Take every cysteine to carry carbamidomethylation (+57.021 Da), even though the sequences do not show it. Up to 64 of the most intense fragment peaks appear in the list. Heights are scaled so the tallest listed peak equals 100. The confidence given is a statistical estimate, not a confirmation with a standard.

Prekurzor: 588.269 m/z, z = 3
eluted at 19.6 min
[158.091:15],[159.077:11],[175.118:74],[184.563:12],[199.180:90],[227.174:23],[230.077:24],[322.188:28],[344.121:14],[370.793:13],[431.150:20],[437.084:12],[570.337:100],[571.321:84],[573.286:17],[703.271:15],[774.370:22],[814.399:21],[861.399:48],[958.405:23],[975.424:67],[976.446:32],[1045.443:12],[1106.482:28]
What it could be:
#1 IINDNSMNSSNNHFR, probability 99%
Elemental formula: C71H111N25O26S; Calculated mass: 1761.7853 Da; Share of listed intensity explained: 63%; Cleavages seen: 8 of 14; Order not shown by the fragments: N3-S6, S10-N11, N12-H13
Assignments:
[158.091:15] = y1-NH3,[159.077:11] = unknown,[175.118:74] = y1,[184.563:12] = unknown,[199.180:90] = a2,[227.174:23] = b2,[230.077:24] = int. ND,[322.188:28] = y2,[344.121:14] = int. NDN,[370.793:13] = unknown,[431.150:20] = int. NDNS,[437.084:12] = unknown,[570.337:100] = unknown,[571.321:84] = unknown,[573.286:17] = y4,[703.271:15] = y12-NH3++,[774.370:22] = y6,[814.399:21] = unknown,[861.399:48] = y7,[958.405:23] = y8-NH3,[975.424:67] = y8,[976.446:32] = unknown,[1045.443:12] = unknown,[1106.482:28] = y9

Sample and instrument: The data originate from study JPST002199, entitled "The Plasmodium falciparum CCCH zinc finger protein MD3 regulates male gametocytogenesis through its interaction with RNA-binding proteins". Proteolysis: trypsin. Fragmentation mode: HCD.